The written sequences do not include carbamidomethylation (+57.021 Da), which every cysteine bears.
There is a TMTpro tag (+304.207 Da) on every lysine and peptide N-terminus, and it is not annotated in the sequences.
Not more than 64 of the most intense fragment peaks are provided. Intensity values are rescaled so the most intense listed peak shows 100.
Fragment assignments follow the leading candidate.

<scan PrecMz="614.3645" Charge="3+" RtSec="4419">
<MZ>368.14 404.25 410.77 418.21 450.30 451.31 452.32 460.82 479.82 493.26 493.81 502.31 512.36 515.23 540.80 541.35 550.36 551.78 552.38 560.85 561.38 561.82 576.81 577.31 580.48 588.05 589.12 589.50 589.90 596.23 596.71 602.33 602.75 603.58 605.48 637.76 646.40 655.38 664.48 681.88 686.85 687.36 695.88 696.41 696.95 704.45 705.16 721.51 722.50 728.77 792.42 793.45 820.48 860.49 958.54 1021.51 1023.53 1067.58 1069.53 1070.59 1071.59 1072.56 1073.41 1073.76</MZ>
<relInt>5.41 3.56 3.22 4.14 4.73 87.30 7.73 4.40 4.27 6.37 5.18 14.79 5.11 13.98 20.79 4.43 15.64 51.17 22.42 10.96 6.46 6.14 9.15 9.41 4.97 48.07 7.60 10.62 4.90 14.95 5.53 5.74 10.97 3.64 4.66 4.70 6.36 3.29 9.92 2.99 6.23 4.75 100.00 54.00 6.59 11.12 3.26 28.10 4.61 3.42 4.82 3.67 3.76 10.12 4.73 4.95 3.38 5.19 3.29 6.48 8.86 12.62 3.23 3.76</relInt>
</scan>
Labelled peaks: b1 (418.21), y1 (451.31), y1+i (452.32), b7-H2O^2 (502.31), y8^2 (540.80), y2 (550.36), b8-H2O^2 (551.78), b8^2 (560.85), b9^2 (589.50), y3 (664.48), b11^2 (695.88), y4-NH3 (704.45), y4 (721.51), y4+i (722.50), y5 (820.48), b7 (1021.51)
Interpretation: LWSAGTTVGNVK [99%]
Precursor error: +0.7 ppm
Explained intensity: 50%
Bond coverage: 7 of 11
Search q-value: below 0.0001
Source protein: Zinc metalloproteinase / aureolysin (KY5_6977c, A0A291QKM1)

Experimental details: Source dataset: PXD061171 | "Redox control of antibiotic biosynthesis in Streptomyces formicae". The sample analysed here came from Streptomyces formicae. The enzyme used for digestion was trypsin. MS instrument: Orbitrap Eclipse | fragmentation: CID. Fragment masses are of low resolution, good to about 0.5 m/z.